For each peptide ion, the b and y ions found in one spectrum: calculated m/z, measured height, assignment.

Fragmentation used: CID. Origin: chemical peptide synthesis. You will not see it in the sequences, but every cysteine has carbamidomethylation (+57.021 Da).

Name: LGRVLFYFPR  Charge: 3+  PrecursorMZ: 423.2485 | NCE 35
'171.113': 1 b2
'175.119': 18 y1
'210.124': 9 y3 2+
'270.187': 15 b5 2+
'272.172': 59 y2
'291.655': 48 y4 2+
'327.214': 4 b3
'343.721': 40 b6 2+
'365.190': 33 y5 2+
'419.240': 23 y3
'426.282': 1 b4
'471.266': 1 y7 2+
'498.787': 15 b8 2+
'539.366': 32 b5
'547.313': 1 b9 2+
'549.316': 3 y8 2+
'577.827': 35 y9 2+
'582.303': 100 y4
'686.435': 38 b6
'729.372': 18 y5
'842.456': 1 y6
'849.498': 9 b7
'996.567': 1 b8

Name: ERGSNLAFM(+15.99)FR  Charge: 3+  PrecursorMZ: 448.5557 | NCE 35
'172.090': 1 b3 2+
'175.119': 2 y1
'215.606': 1 b4 2+
'235.115': 1 y3 2+
'272.627': 1 b5 2+
'286.151': 1 b2
'308.649': 28 y4 2+
'322.187': 7 y2
'329.169': 27 b6 2+
'343.172': 1 b3
'344.168': 22 y5 2+
'364.688': 60 b7 2+
'400.710': 4 y6 2+
'430.204': 4 b4
'438.222': 7 b8 2+
'457.731': 1 y7 2+
'469.223': 11 y3
'501.247': 1 y8 2+
'511.740': 8 b9 2+
'529.758': 1 y9 2+
'544.247': 7 b5
'585.274': 2 b10 2+
'607.809': 6 y10 2+
'616.291': 100 y4
'657.331': 19 b6
'687.328': 25 y5
'728.369': 13 b7
'800.412': 1 y6
'875.437': 1 b8
'1001.487': 1 y8

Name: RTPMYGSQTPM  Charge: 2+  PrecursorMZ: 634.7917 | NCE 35
'247.111': 62 y2
'258.156': 4 b2
'325.160': 1 b5 2+
'348.159': 11 y3
'353.671': 1 b6 2+
'355.209': 1 b3
'397.187': 1 b7 2+
'461.216': 1 b8 2+
'476.217': 1 y4
'486.249': 12 b4
'511.740': 21 b9 2+
'560.266': 7 b10 2+
'563.249': 2 y5
'620.271': 8 y6
'649.313': 10 b5
'706.334': 3 b6
'783.334': 9 y7
'793.366': 4 b7
'914.375': 1 y8
'921.425': 16 b8
'1011.427': 7 y9
'1022.472': 100 b9
'1119.525': 1 b10

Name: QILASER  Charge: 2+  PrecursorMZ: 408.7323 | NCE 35
'175.119': 4 y1
'242.150': 11 b2
'288.161': 23 y5 2+
'304.162': 11 y2
'355.234': 4 b3
'391.194': 100 y3
'426.271': 1 b4
'462.231': 40 y4
'513.303': 1 b5
'575.315': 32 y5
'642.346': 1 b6
'688.399': 1 y6

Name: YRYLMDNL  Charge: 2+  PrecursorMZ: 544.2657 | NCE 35
'246.145': 17 y2
'320.172': 21 b2
'361.172': 28 y3
'364.183': 1 b5 2+
'421.697': 16 b6 2+
'478.718': 100 b7 2+
'483.235': 10 b3
'492.212': 40 y4
'596.319': 46 b4
'605.296': 6 y5
'727.360': 60 b5
'768.360': 29 y6
'842.387': 47 b6
'924.461': 1 y7
'956.429': 39 b7

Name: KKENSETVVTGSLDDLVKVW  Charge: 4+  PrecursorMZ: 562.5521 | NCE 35
'167.432': 1 b4 3+
'193.624': 1 b3 2+
'205.097': 17 y1
'239.457': 1 b6 3+
'266.168': 1 y4 2+
'304.166': 10 y2
'306.163': 1 b8 3+
'322.710': 4 y5 2+
'339.185': 1 b9 3+
'358.682': 1 b6 2+
'372.868': 1 b10 3+
'380.224': 4 y6 2+
'386.240': 1 b3
'391.875': 1 b11 3+
'409.206': 1 b7 2+
'420.886': 2 b12 3+
'432.261': 31 y3
'437.737': 6 y7 2+
'458.581': 10 b13 3+
'458.740': 10 b8 2+
'494.279': 3 y8 2+
'496.923': 9 b14 3+
'508.275': 14 b9 2+
'531.329': 67 y4
'535.265': 12 b15 3+
'537.795': 1 y9 2+
'572.960': 20 b16 3+
'587.309': 5 b11 2+
'587.315': 5 b5
'605.983': 37 b17 3+
'616.830': 1 y11 2+
'630.825': 30 b12 2+
'644.413': 15 y5
'666.364': 2 y12 2+
'681.704': 48 b19 3+
'687.367': 24 b13 2+
'707.035': 2 y19 3+
'716.357': 1 b6
'744.881': 16 b14 2+
'759.440': 11 y6
'766.422': 1 y14 2+
'802.394': 100 b15 2+
'817.405': 1 b7
'830.943': 1 y15 2+
'858.936': 30 b16 2+
'874.459': 9 y16 2+
'874.467': 9 y7
'908.470': 45 b17 2+
'916.473': 1 b8
'931.481': 1 y17 2+
'972.518': 29 b18 2+
'987.551': 1 y8
'1015.542': 1 b9
'1074.583': 1 y9
'1116.589': 1 b10

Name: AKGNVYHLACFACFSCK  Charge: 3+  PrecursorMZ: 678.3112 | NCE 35
'200.139': 1 b2
'257.161': 1 b3
'271.126': 1 y4 2+
'307.143': 2 y2
'317.171': 1 b6 2+
'351.141': 1 y5 2+
'371.204': 1 b4
'385.701': 6 b7 2+
'394.175': 4 y3
'442.243': 7 b8 2+
'460.194': 2 y7 2+
'470.272': 2 b5
'477.761': 9 b9 2+
'540.209': 4 y8 2+
'541.244': 7 y4
'557.777': 8 b10 2+
'575.728': 1 y9 2+
'631.311': 11 b11 2+
'632.270': 6 y10 2+
'633.336': 5 b6
'666.830': 23 b12 2+
'700.799': 5 y11 2+
'701.275': 16 y5
'746.845': 5 b13 2+
'770.394': 10 b7
'772.312': 16 y6
'782.331': 12 y12 2+
'820.379': 4 b14 2+
'831.865': 4 y13 2+
'863.895': 3 b15 2+
'883.478': 4 b8
'888.886': 6 y14 2+
'917.397': 100 y15 2+
'919.380': 15 y7
'943.910': 3 b16 2+
'954.516': 3 b9
'981.445': 1 y16 2+
'1079.411': 16 y8
'1114.546': 1 b10
'1150.448': 13 y9
'1261.615': 1 b11
'1263.532': 4 y10
'1332.652': 1 b12
'1400.591': 1 y11
'1563.654': 1 y12

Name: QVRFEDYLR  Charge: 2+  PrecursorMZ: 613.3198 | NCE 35
'175.119': 2 y1
'228.134': 1 b2
'266.156': 1 b4 2+
'288.203': 5 y2
'348.172': 1 y5 2+
'384.235': 2 b3
'388.190': 1 b6 2+
'451.266': 100 y3
'469.722': 2 b7 2+
'499.756': 24 y7 2+
'526.264': 1 b8 2+
'531.304': 2 b4
'549.291': 5 y8 2+
'566.293': 14 y4
'660.346': 10 b5
'695.336': 5 y5
'775.373': 94 b6
'842.404': 11 y6
'938.437': 8 b7
'998.505': 4 y7
'1051.521': 11 b8
'1097.574': 1 y8